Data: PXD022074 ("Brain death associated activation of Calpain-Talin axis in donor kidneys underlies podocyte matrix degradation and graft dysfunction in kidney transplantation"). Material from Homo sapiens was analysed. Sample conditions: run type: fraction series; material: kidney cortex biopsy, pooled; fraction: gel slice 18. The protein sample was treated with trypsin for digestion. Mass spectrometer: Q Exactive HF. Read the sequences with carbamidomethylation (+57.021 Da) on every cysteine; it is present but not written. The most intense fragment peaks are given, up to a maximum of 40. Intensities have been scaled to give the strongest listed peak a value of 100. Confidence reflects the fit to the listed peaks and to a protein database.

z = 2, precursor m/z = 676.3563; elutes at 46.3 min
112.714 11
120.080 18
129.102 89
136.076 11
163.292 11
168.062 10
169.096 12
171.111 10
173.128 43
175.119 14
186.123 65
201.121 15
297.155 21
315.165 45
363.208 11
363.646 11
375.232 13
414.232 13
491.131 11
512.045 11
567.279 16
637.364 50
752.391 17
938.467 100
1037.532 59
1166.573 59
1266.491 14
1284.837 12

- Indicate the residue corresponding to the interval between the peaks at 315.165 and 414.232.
  Delta = 99.067; match: valine (V) (residue mass 99.068).

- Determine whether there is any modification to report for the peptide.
  No, none.

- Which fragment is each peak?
  175.119: y(1)+ | 375.232: y(3)+ | 637.364: y(5)+ | 752.391: y(6)+ | 938.467: y(7)+ | 1037.532: y(8)+ | 1166.573: y(9)+ | 186.123: b(2)+ | 315.165: b(3)+ | 414.232: b(4)+ | 169.096: b(2)-NH3+ | 297.155: b(3)-H2O+ | 173.128: int(VT-CO) | 201.121: int(VT) | 136.076: immonium Y

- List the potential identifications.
  * GKEVWDYVTVR, 99%

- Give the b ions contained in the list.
  b2, b3 and b4.

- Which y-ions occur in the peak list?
  y1, y3, y5, y6, y7, y8 and y9.

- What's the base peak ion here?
  m/z 938.467 is identified as y(7)+, representing the last 7 residues (WDYVTVR), charge 1+.

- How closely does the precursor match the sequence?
  The calculated value is m/z 676.3539, and the resulting error is +3.6 ppm.